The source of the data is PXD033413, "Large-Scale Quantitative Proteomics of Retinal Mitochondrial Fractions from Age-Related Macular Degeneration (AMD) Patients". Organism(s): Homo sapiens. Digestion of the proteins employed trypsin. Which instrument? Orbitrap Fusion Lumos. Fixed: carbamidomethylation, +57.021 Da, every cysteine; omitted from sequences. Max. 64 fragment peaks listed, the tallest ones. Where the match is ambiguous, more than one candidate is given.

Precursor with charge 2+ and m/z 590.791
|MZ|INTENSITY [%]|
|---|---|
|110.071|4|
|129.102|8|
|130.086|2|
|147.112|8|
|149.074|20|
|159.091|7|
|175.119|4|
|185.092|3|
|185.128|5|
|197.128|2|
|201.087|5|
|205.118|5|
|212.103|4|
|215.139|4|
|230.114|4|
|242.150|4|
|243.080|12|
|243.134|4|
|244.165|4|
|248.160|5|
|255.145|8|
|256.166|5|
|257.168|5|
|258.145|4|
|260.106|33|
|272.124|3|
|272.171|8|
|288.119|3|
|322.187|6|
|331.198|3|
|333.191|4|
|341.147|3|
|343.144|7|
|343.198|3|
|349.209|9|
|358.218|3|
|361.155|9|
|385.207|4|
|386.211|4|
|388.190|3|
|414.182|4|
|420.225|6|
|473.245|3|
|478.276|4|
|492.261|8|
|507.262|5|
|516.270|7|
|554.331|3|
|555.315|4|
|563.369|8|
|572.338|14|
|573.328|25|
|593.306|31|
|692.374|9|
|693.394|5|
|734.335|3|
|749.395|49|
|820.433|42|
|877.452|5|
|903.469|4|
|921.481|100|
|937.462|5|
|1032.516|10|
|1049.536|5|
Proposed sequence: MQTAGVTGYPR
Estimated probability: 0.99
Modified residues: none | Chemical formula: C50H81N15O16S | Calculated mass: 1179.5706 Da | Explained intensity: 60% | Backbone bonds with an ion: 9 of 10 | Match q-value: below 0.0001 | Source protein: Mitochondrial coenzyme A transporter SLC25A42 (SLC25A42, Q86VD7) | Residues: 254-264 | Neutral mass: 1179.567 Da
Fragment annotation:
m/z 175.119: y1
m/z 212.103: int(QT-H2O)
m/z 230.114: int(QT)
m/z 243.080: b2-NH3
m/z 255.145: y2-NH3
m/z 258.145: int(GVT)
m/z 260.106: b2
m/z 272.171: y2
m/z 343.144: b3-H2O
m/z 361.155: b3
m/z 414.182: b4-H2O
m/z 492.261: y4
m/z 516.270: y10-H2O 2+
m/z 593.306: y5
m/z 692.374: y6
m/z 749.395: y7
m/z 820.433: y8
m/z 903.469: y9-H2O
m/z 921.481: y9
m/z 1032.516: y10-NH3
m/z 1049.536: y10